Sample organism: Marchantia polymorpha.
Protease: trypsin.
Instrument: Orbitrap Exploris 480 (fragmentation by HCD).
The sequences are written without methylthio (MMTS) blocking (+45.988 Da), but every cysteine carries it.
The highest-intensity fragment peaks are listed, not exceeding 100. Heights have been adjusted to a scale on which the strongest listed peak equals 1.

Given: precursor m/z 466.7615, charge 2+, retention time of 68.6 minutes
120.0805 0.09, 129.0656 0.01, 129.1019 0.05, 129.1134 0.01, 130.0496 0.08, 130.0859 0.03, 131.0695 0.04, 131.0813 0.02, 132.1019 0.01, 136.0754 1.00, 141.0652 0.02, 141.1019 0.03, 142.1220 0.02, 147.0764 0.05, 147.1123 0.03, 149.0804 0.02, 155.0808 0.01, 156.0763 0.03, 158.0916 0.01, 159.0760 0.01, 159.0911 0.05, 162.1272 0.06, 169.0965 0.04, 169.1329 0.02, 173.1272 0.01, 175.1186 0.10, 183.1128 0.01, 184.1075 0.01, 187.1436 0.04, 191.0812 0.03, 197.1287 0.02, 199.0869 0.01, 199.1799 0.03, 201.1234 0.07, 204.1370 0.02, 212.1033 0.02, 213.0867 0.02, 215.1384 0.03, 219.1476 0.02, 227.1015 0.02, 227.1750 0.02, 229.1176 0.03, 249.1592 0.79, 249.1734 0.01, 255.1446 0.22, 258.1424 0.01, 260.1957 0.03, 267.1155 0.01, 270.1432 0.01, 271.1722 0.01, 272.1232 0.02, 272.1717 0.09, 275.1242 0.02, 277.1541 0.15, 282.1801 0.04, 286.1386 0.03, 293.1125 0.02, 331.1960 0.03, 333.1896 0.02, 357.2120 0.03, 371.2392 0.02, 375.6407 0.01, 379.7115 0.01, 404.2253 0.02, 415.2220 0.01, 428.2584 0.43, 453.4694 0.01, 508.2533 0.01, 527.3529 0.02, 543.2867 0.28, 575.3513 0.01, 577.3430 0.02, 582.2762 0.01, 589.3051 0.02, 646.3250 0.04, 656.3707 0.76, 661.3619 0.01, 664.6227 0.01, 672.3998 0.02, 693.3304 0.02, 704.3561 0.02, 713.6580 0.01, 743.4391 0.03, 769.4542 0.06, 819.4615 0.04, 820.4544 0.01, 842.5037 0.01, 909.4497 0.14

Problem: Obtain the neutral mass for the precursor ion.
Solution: (m/z − 1.00728) × 2 = 931.508 Da.

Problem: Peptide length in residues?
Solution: It has 8 residues.

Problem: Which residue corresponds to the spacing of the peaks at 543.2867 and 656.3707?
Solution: Gap 113.0840: leucine or isoleucine (L/I), residue mass 113.0841.

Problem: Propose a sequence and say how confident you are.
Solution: YILDGVPR, 0.99

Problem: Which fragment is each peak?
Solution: {"175.1186": "y1", "272.1717": "y2", "371.2392": "y3", "428.2584": "y4", "543.2867": "y5", "656.3707": "y6", "769.4542": "y7", "277.1541": "b2", "158.0916": "y1-NH3", "255.1446": "y2-NH3", "249.1592": "a2", "169.1329": "internal VP-CO", "197.1287": "internal VP", "199.1799": "internal IL-CO", "201.1234": "internal LD-CO", "227.1750": "internal IL", "229.1176": "internal LD", "272.1232": "internal DGV", "286.1386": "internal LDG", "129.1134": "R immonium", "136.0754": "Y immonium"}

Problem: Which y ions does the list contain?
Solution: y1, y2, y3, y4, y5, y6 and y7.

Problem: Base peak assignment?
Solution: m/z 136.0754 is assigned as Y immonium, that is, the immonium ion of tyrosine.

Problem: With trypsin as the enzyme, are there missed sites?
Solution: No, none.